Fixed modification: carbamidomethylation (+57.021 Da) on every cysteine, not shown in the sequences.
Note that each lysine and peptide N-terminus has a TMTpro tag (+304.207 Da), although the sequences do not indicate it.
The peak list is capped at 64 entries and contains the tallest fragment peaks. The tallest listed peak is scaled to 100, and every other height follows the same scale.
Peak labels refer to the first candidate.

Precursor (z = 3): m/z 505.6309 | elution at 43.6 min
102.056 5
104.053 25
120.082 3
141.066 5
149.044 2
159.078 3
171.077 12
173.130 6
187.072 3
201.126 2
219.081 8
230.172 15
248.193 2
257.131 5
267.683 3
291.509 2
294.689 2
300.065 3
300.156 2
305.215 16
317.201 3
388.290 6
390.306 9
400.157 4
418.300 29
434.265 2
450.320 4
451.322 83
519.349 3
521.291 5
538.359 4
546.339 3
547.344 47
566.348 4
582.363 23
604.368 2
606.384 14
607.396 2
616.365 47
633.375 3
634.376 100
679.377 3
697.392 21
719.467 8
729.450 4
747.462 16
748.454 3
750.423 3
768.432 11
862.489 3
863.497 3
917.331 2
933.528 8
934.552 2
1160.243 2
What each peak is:
  451.322 y1+ +K
  582.363 y2+ +M
  697.392 y3+ +D
  768.432 y4+ +A
  418.300 b1+ +L
  547.344 b2+ +E
  634.376 b3+ +S
  747.462 b4+ +I
  933.528 b6+ +AD
  679.377 y3-H2O+
  750.423 y4-H2O+
  863.497 y5-H2O+
  616.365 b3-H2O+
  729.450 b4-H2O+
  390.306 a1+
  519.349 a2+
  606.384 a3+
  719.467 a4+
  159.078 int. AD-CO
  173.130 int. SI-CO
  187.072 int. AD
  201.126 int. SI
  300.156 int. IAD
  102.056 imm(E)
  104.053 imm(M)
  305.215 tag ion
Candidate sequences:
* LESIADMK (prob. 99%)
Modified residues: only the fixed ones | Elemental formula: C54[13C]14H117N11[15N]4O20S | Error: +2.5 ppm | Explained intensity: 81% | Bond coverage: 7 of 7 | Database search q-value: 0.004 | Protein match: Vacuolar protein sorting-associated protein 45 (Vps45, P97390) | Precursor neutral mass: 1513.871 Da | Order not fixed by the main ion series: none

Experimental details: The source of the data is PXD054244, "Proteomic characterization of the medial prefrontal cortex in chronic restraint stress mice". The sample was obtained from Mus musculus. Experimental condition: material: medial prefrontal cortex. Enzyme: trypsin. Data were collected on Orbitrap Fusion Lumos.